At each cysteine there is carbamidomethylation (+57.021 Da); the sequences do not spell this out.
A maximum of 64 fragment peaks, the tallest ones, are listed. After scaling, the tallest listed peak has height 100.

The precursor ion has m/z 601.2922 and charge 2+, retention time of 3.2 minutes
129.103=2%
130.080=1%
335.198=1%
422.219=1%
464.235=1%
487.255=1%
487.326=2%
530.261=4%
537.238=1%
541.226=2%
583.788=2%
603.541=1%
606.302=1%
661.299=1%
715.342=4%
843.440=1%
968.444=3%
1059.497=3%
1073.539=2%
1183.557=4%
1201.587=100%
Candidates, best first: {"AASEKHNETSK": "90%"}
Mods: none
Chemical formula: C48H80N16O20
Bonds covered: 6 of 10
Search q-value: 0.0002
Stretches of unproven order: S3-E4, H6-N7, S10-K11
Interpreted peaks:
129.103=2% "y1-H2O"
130.080=1% "?"
335.198=1% "y3"
422.219=1% "y7(2+)"
464.235=1% "y4"
487.255=1% "b5"
487.326=2% "?"
530.261=4% "y9(2+)"
537.238=1% "?"
541.226=2% "?"
583.788=2% "?"
603.541=1% "?"
606.302=1% "b6-H2O"
661.299=1% "?"
715.342=4% "y6"
843.440=1% "y7"
968.444=3% "b9"
1059.497=3% "y9"
1073.539=2% "?"
1183.557=4% "?"
1201.587=100% "p"

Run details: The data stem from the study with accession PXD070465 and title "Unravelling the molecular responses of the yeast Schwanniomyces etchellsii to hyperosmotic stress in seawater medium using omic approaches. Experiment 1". Schwanniomyces etchellsii was grown in freshwater-based (YPD) or seawater-based (SW-YPD) medium and sampled at different growth stages. Proteomes were compared to find molecular features behind its halotolerance. The peptides come from proteins digested with trypsin. Data were collected on TripleTOF 6600+.